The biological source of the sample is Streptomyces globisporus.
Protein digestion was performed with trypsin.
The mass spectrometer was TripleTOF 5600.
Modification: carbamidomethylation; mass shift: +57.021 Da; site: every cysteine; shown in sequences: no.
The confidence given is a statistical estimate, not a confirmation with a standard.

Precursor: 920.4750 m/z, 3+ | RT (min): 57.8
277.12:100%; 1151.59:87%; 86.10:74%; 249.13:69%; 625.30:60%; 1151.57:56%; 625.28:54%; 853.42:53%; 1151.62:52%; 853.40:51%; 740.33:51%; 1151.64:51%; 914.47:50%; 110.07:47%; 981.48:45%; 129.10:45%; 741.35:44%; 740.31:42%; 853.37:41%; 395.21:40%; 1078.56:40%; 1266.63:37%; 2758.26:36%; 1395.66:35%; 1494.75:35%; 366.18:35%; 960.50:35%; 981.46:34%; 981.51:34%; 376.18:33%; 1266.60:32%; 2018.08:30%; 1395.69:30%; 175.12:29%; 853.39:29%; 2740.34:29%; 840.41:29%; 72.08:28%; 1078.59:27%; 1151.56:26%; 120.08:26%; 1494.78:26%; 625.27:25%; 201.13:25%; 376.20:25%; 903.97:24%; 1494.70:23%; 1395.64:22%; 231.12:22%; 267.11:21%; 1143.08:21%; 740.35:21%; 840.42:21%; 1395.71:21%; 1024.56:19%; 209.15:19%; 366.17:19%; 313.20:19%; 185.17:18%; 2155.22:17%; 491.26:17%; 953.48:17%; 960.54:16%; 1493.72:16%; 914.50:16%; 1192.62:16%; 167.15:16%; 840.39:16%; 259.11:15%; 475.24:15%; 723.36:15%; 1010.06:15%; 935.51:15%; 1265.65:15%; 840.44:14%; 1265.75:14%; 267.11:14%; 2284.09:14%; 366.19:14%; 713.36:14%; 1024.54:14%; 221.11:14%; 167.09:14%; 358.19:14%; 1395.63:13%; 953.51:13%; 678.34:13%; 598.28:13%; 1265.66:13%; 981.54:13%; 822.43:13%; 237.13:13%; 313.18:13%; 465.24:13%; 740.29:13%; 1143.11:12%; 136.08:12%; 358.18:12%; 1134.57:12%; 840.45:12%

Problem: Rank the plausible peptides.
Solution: EFVVEHVLAQLVEDGIKLDTEGYR
Match confidence: 99%
Other contenders: nothing close

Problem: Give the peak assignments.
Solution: 86.10 = immonium L/I, 110.07 = immonium H, 120.08 = immonium F, 175.12 = y1, 237.13 = HV internal, 249.13 = a2, 259.11 = b2-H2O, 277.12 = b2, 358.18 = b3-H2O, 366.18 = VEH internal, 376.18 = b3, 395.21 = y3, 491.26 = y8++, 625.30 = y5, 713.36 = a6, 740.33 = y6, 741.35 = b6, 822.43 = b7-H2O, 840.42 = b7, 853.40 = y7, 903.97 = y16++, 914.47 = prec-H2O+++, 935.51 = b8-H2O, 953.51 = b8, 960.50 = y17++, 981.51 = y8, 1010.06 = y18++, 1024.54 = b9, 1078.56 = y19++, 1134.57 = y10-NH3, 1143.08 = y20++, 1151.59 = y10, 1192.62 = y21++, 1266.63 = y11, 1395.69 = y12, 1494.75 = y13

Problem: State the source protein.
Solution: S-adenosylmethionine synthase (metK, A0ABN8V6U5), residues 216 to 239.